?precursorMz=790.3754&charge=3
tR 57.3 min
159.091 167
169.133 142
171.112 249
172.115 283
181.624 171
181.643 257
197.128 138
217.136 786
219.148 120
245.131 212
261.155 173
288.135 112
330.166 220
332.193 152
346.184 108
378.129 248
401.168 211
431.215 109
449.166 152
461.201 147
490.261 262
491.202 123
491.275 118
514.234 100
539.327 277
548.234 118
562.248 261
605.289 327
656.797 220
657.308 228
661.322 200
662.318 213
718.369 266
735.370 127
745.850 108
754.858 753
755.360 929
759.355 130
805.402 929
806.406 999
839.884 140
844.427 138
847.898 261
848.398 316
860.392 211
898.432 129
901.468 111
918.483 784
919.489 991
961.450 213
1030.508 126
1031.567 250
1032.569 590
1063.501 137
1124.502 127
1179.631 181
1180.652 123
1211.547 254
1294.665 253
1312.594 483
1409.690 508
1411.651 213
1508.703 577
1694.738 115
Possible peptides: {"MLTDLTWPVTSYTTGHEFNR": "confident"}
Modifications: none
Molecular formula: C106H157N27O33S
Monoisotopic mass: 2368.1158 Da
Precursor error: -4.8 ppm
Intensity explained: 37%
Bond coverage: 13 of 19
Fragment annotation:
159.091 → imm W
217.136 → a2
245.131 → b2
330.166 → int LTD
346.184 → b3
431.215 → int TDLT
461.201 → b4
656.797 → y11(2+)
745.850 → y13-H2O(2+)
754.858 → y13(2+)
755.360 → y13(2+) iso1
759.355 → y6
847.898 → y14(2+)
848.398 → y14(2+) iso1
860.392 → y7
898.432 → y15(2+)
961.450 → y8
1124.502 → y9
1211.547 → y10
1312.594 → y11
1411.651 → y12
1508.703 → y13

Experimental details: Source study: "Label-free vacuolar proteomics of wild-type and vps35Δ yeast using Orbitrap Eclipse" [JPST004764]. Sample from Saccharomyces cerevisiae. The study asks which proteins, especially retromer cargoes, accumulate in the vacuole when the retromer subunit Vps35 is missing. Vacuoles were isolated from wild-type and vps35 deletion budding yeast grown to stationary phase and compared by label-free proteomics. The sample: strain: BY4741; material: isolated vacuoles; genotype: vps35 deletion; time: stationary phase. Digested with trypsin. Peptides were fragmented with HCD and the spectra were recorded on Orbitrap Eclipse.